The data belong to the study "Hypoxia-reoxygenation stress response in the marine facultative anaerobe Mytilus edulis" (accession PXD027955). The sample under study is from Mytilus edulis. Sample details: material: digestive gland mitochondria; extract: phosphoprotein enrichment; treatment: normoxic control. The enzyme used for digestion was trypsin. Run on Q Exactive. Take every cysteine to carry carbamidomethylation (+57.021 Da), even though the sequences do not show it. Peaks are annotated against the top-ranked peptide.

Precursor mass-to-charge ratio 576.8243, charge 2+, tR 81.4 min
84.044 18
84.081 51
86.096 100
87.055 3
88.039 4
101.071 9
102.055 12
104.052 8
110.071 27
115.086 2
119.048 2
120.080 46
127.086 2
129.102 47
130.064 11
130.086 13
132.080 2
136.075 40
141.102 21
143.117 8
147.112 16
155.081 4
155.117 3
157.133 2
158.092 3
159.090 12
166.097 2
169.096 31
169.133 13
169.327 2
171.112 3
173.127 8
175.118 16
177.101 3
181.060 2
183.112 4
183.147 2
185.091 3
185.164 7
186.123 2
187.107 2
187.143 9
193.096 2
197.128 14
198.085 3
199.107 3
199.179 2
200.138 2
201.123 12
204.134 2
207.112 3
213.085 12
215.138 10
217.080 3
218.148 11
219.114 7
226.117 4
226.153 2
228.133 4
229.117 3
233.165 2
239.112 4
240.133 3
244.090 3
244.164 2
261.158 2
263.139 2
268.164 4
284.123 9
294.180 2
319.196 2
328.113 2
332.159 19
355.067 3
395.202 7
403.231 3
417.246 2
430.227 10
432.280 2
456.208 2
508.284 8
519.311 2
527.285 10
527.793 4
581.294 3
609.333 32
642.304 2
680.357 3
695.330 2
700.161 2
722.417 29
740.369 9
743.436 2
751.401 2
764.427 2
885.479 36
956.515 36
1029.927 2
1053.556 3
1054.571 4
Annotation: y(1) +R at 175.118 | y(3) +GY at 395.202 | y(4) +L at 508.284 | y(5) +T at 609.333 | y(6) +I at 722.417 | y(7) +Y at 885.479 | y(8) +A at 956.515 | y(9)^2 +P at 527.285 | b(2) +VP at 197.128 | b(3) +A at 268.164 | y(1)-17 at 158.092 | a(2) at 169.133 | PAY internal at 332.159 | imm(L/I) at 86.096 | imm(Y) at 136.075
Proposed peptide: VPAYITLGYR
Certainty: very strong, 99%
PTMs: none; Elemental formula: C55H85N13O14; Precursor error: +0.1 ppm; Bonds covered: 8 of 9; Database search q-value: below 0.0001; Organism: Mytilus edulis